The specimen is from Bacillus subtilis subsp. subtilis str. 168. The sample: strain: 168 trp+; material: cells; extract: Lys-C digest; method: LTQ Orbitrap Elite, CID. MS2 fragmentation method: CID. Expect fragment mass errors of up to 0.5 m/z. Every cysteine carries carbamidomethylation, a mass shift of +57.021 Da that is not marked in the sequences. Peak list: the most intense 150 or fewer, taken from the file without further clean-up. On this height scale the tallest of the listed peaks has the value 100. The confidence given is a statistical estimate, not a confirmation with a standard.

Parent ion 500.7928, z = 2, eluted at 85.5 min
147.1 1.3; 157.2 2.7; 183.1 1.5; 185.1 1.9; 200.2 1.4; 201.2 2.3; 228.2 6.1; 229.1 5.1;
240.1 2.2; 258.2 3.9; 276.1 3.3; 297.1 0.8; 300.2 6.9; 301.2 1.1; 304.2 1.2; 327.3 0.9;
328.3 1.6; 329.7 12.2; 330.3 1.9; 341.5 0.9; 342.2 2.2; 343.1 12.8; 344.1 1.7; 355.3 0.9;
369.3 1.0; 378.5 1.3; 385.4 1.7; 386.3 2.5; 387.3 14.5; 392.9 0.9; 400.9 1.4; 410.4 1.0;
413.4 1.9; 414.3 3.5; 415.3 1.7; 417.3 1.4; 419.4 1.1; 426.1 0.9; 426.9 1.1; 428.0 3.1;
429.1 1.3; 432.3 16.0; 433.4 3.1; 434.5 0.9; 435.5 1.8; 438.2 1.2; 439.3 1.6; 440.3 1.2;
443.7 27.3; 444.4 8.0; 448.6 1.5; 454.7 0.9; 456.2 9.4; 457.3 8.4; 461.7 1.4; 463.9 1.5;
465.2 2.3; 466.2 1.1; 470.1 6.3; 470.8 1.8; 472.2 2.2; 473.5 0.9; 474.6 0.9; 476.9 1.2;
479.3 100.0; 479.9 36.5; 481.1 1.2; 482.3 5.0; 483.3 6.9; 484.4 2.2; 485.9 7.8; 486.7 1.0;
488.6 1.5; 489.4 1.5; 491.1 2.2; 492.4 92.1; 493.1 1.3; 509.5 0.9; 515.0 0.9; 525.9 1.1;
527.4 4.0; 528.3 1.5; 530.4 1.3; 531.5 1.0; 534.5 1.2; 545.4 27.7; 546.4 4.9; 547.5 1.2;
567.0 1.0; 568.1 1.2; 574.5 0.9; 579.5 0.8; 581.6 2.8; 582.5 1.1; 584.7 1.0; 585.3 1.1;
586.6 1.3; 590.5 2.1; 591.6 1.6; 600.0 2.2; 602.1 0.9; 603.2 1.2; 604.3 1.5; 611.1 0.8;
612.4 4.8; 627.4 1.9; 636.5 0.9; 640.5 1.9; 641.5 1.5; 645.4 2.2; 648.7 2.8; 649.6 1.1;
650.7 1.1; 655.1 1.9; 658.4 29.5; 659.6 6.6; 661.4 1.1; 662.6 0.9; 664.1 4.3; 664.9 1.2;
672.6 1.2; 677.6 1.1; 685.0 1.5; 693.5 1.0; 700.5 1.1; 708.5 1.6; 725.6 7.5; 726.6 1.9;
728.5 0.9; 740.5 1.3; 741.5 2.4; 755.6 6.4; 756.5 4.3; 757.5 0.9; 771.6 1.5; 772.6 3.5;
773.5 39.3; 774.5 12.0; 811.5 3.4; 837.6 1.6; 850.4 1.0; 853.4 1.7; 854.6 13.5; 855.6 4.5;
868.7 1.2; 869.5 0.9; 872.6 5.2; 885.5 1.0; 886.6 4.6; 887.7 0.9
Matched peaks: 228.2 -> b2, 258.2 -> y2-18, 276.1 -> y2, 329.7 -> y5^2, 343.1 -> b3, 387.3 -> y6^2, 414.3 -> y3-18, 432.3 -> y3, 433.4 -> y3 13C, 443.7 -> y7^2, 456.2 -> b4, 527.4 -> y4-18, 528.3 -> y4-18 13C, 545.4 -> y4, 546.4 -> y4 13C, 658.4 -> y5, 659.6 -> y5 13C, 725.6 -> b6, 726.6 -> b6 13C, 755.6 -> y6-18, 773.5 -> y6, 774.5 -> y6 13C, 854.6 -> b7, 855.6 -> b7 13C, 886.6 -> y7, 887.7 -> y7 13C
Matches:
* [Carbamyl]-AIDLLREK (confidence 90%)
Modifications: carbamylation on the N-terminus | Molecular formula: C43H77N13O14 | Error: -0.2 ppm | Bond coverage: 7 of 7 | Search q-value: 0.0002 | Protein match: Elongation factor Ts (tsf, P80700) | Position in protein: 36-43 | Taxon: Bacillus subtilis | Observed mass: 999.571 Da | Residues the ladder does not order: none